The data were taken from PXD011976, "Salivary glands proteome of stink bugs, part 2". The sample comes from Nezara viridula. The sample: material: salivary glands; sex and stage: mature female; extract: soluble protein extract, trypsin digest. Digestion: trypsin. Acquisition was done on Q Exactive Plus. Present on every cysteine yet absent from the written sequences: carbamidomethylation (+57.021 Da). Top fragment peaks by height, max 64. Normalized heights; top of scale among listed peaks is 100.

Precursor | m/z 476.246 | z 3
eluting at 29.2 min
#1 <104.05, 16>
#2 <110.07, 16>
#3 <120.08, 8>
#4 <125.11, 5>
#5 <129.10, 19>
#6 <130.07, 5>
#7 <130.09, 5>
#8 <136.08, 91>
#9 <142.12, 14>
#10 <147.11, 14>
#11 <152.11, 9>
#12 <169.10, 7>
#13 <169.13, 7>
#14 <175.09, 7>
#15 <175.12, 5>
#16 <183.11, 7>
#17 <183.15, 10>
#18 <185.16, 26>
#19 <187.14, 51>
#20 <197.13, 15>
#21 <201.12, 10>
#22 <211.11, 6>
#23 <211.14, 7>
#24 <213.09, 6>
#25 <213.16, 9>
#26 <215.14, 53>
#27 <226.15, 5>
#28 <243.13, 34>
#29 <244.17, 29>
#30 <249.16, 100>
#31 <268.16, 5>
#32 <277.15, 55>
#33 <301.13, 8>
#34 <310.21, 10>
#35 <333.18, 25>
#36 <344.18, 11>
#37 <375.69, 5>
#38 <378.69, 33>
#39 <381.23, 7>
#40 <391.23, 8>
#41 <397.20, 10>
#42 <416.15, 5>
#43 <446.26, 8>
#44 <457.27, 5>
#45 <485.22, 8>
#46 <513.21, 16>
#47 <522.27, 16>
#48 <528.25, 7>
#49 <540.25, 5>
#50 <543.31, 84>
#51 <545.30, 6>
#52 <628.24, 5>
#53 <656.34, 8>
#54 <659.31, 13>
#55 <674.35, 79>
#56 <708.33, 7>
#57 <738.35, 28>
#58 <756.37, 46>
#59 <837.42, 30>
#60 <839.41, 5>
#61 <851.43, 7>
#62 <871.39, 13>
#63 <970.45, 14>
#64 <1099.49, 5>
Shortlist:
1. LTLEVDPDYHPK	99%
Theoretical neutral mass: 1425.7140 Da
Matched intensity: 42%
Cleavages seen: 8 of 11
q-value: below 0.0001
Taxon: Nezara viridula
Fragment matches:
imm H	110.07
y1-H2O	129.10
y1-NH3	130.09
imm Y	136.08
y1	147.11
a2	187.14
b2-H2O	197.13
b2	215.14
y2-H2O	226.15
y2	244.17
b3-H2O	310.21
internal TLE	344.18
y6++	378.69
y3	381.23
internal DYH	416.15
b4	457.27
internal PDYH	513.21
y5	659.31
y6-H2O	738.35
y6	756.37
y7	871.39
y8	970.45
Probably co-isolated: LYMPIGEK/2 at m/z 475.75, with b2 277.15, y3 333.18, y4 446.26, y5 543.31, y6 674.35, y7 837.42